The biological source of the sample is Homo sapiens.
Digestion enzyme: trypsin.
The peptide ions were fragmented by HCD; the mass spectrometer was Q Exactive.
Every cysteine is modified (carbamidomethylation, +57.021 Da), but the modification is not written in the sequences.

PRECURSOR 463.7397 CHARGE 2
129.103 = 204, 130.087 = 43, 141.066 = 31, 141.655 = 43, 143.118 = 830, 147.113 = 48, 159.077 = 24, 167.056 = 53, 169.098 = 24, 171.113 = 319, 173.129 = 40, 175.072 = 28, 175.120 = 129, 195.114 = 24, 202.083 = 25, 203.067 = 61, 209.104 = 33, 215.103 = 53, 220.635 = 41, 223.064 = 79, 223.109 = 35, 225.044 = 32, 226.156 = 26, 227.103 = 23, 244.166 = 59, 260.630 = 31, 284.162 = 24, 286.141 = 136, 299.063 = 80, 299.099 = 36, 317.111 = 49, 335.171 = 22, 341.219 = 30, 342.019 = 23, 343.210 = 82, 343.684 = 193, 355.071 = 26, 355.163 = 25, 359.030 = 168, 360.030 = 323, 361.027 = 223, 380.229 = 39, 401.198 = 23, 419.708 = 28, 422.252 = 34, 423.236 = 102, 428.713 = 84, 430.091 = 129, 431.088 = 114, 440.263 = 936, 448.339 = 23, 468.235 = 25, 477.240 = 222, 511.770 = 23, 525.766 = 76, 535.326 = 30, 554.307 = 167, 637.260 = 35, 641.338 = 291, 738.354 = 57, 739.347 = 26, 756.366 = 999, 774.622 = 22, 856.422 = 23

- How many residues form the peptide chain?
  Its length is 9 residues.

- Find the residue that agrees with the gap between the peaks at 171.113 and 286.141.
  With a residue mass of 115.027, aspartate (D) matches the gap of 115.028.

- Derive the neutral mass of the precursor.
  By the relation M = (m/z − 1.00728) × 2, M is 925.465 Da.

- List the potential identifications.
  AVDSNPPAR [0.99]

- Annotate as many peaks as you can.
  a2: 143.118
int. PA: 169.098
b2: 171.113
int. DS-28: 175.072
y1: 175.120
int. PP: 195.114
int. SN: 202.083
int. DS: 203.067
int. VD: 215.103
y4(2+): 220.635
b3: 286.141
int. DSN-18: 299.099
int. DSN: 317.111
y3: 343.210
b4-18: 355.163
y8-17(2+): 419.708
y4-18: 422.252
y4-17: 423.236
y4: 440.263
y5: 554.307
y6: 641.338
y7-18: 738.354
y7: 756.366

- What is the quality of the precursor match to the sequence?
  Calculated m/z 463.7381 implies an error of +3.3 ppm.

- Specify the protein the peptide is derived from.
  Sialic acid-binding Ig-like lectin 7 (SIGLEC7, Q9Y286), residues 277 to 285 (not unique: other genes encoding it, 2).

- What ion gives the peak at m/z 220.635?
  The ion y4(2+) gives the peak at m/z 220.635; it corresponds to the last 4 residues (PPAR), charge 2+.